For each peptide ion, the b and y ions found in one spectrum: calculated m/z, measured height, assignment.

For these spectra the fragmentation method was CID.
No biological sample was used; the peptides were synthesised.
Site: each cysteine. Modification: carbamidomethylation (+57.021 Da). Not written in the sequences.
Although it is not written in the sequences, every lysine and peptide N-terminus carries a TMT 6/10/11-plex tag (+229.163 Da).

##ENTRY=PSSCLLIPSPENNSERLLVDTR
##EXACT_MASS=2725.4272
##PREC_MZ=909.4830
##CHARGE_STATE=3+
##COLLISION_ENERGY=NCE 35
#Product m/z	Int.	ion
276.167	15	y2
436.769	1	y7^2
490.262	1	y4
501.287	3	b3
603.346	1	y5
658.849	5	y11^2
661.318	3	b4
716.430	1	y6
771.897	1	y13^2
774.402	5	b5
863.940	11	y15^2
872.531	5	y7
887.486	34	b6
920.482	3	y16^2
977.024	4	y17^2
1000.570	20	b7
1001.574	8	y8
1006.009	3	b16^2
1062.552	3	b17^2
1113.581	1	y19^2
1119.094	4	b18^2
1157.097	1	y20^2
1168.628	4	b19^2
1184.655	1	b9
1226.141	100	b20^2
1276.665	5	b21^2
1410.750	1	b11

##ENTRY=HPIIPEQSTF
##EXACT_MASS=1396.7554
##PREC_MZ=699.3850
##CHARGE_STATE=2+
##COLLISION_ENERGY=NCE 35
#Product m/z	Int.	ion
267.134	3	y2
354.166	2	y3
367.229	31	b1
394.255	1	b5^2
458.776	4	b6^2
464.282	8	b2
482.225	7	y4
522.806	45	b7^2
566.322	35	b8^2
577.366	47	b3
611.267	1	y5
616.845	24	b9^2
708.320	100	y6
787.503	2	b5
821.404	31	y7
916.545	19	b6
1031.541	22	y9
1044.604	17	b7
1131.636	5	b8

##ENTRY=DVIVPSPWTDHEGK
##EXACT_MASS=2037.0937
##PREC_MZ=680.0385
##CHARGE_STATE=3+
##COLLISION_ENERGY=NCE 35
#Product m/z	Int.	ion
345.197	12	b1
350.203	27	y4^2
376.276	27	y1
407.716	5	y5^2
433.297	76	y2
444.266	14	b2
458.240	18	y6^2
551.280	6	y7^2
557.350	39	b3
562.340	71	y3
599.806	59	y8^2
643.322	9	y9^2
656.418	100	b4
691.849	22	y10^2
699.399	34	y4
738.888	19	b11^2
741.383	15	y11^2
753.471	4	b5
797.925	6	y12^2
803.409	58	b12^2
814.426	29	y5
831.920	9	b13^2
840.503	39	b6
847.459	9	y13^2
915.473	17	y6
937.556	2	b7
1101.553	4	y7
1123.635	10	b8
1198.605	4	y8
1224.683	4	b9
1285.637	2	y9
1339.710	16	b10
1382.690	5	y10

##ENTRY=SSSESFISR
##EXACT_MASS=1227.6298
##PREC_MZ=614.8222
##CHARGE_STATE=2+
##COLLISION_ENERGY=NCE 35
#Product m/z	Int.	ion
175.119	11	y1
262.151	5	y2
317.202	17	b1
369.693	3	y6^2
375.235	4	y3
404.234	17	b2
491.266	19	b3
522.303	7	y4
609.336	62	y5
620.309	34	b4
707.341	40	b5
738.378	11	y6
825.410	18	y7
854.409	100	b6
912.442	35	y8
967.493	64	b7
1054.525	54	b8

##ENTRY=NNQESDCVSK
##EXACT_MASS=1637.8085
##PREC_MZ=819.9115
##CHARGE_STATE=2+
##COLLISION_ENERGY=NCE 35
#Product m/z	Int.	ion
344.213	5	b1
376.276	4	y1
419.221	2	y5^2
458.256	14	b2
462.737	4	y6^2
463.308	7	y2
527.258	9	y7^2
562.376	6	y3
586.315	10	b3
648.309	6	y9^2
715.357	17	b4
722.407	28	y4
802.389	100	b5
837.434	9	y5
917.416	48	b6
924.466	30	y6
1053.508	6	y7
1077.447	5	b7
1176.515	7	b8
1181.567	1	y8
1263.547	10	b9
1295.610	7	y9

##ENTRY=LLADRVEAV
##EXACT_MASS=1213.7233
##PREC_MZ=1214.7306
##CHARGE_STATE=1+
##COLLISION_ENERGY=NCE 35
#Product m/z	Int.	ion
343.254	1	b1
456.338	9	b2
527.375	7	b3
573.336	72	y5
642.402	37	b4
688.362	3	y6
759.400	3	y7
798.503	24	b5
872.484	7	y8
897.572	8	b6
1026.615	100	b7
1097.652	33	b8

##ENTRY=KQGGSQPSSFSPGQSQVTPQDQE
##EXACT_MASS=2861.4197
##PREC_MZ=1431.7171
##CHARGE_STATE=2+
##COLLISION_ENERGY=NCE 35
#Product m/z	Int.	ion
519.205	1	y4
587.428	10	b1
616.257	40	y5
715.487	8	b2
717.305	21	y6
772.508	5	b3
775.422	2	b11^2
816.373	2	y7
829.530	5	b4
852.459	1	b13^2
916.562	16	b5
944.432	2	y8
960.005	4	b15^2
1024.034	19	b16^2
1031.464	5	y9
1044.620	85	b6
1073.568	22	b17^2
1124.092	69	b18^2
1141.673	5	b7
1159.523	2	y10
1172.619	1	b19^2
1216.544	2	y11
1228.705	18	b8
1236.648	16	b20^2
1294.161	100	b21^2
1313.597	59	y12
1315.737	17	b9
1358.191	24	b22^2
1400.629	19	y13
1462.805	40	b10
1547.697	2	y14
1549.838	99	b11
1634.729	4	y15
1646.890	1	b12
1703.912	7	b13
1818.814	27	y17
1831.970	23	b14
1919.002	9	b15